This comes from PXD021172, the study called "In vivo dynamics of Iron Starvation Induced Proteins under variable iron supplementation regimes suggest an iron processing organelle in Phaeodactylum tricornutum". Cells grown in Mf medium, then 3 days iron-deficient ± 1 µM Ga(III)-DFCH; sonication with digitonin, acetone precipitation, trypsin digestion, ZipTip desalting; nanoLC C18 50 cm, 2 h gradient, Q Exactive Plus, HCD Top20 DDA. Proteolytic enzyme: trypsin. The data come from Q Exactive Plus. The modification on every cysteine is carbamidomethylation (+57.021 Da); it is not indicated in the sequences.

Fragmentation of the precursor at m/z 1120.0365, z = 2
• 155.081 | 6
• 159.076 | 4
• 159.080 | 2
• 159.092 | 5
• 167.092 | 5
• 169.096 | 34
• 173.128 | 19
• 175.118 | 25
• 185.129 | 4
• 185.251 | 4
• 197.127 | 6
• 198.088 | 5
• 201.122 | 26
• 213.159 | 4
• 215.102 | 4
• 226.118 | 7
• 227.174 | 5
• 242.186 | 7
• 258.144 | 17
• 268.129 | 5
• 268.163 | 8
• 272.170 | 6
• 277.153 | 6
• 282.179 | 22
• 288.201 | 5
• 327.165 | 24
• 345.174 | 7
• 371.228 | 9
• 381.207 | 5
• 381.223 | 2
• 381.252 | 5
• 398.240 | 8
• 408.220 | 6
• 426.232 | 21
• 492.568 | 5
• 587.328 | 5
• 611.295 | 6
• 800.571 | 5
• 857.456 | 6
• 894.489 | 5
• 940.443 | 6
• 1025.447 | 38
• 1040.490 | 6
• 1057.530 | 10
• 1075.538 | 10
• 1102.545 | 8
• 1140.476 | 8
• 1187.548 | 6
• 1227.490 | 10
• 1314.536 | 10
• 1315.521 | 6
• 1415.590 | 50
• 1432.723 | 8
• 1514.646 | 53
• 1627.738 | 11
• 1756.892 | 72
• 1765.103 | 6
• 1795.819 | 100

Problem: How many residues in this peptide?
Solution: 22 residues long.

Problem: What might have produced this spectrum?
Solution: SLGSVPAIVTSSDFGNSANMER
Match confidence: very strong, 99%

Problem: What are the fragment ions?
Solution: int SA at 159.076; int PA at 169.096; a2 at 173.128; y1 at 175.118; int AI at 185.129; int VP at 197.127; b2 at 201.122; int IV at 213.159; b3 at 258.144; int VPA at 268.163; int PAI at 282.179; b4-H2O at 327.165; b4 at 345.174; b5-H2O at 426.232; y9 at 1025.447; y10 at 1140.476; y11 at 1227.490; y12 at 1314.536; y13 at 1415.590; y14 at 1514.646; y15 at 1627.738; y17 at 1795.819

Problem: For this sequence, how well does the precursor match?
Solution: By calculation the m/z is 1120.0366, which means an error of -0.1 ppm.

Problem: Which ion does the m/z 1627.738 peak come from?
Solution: The ion observed at m/z 1627.738 is y15. It represents the last 15 residues (IVTSSDFGNSANMER), charge 1+.

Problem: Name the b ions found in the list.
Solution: b2, b3 and b4.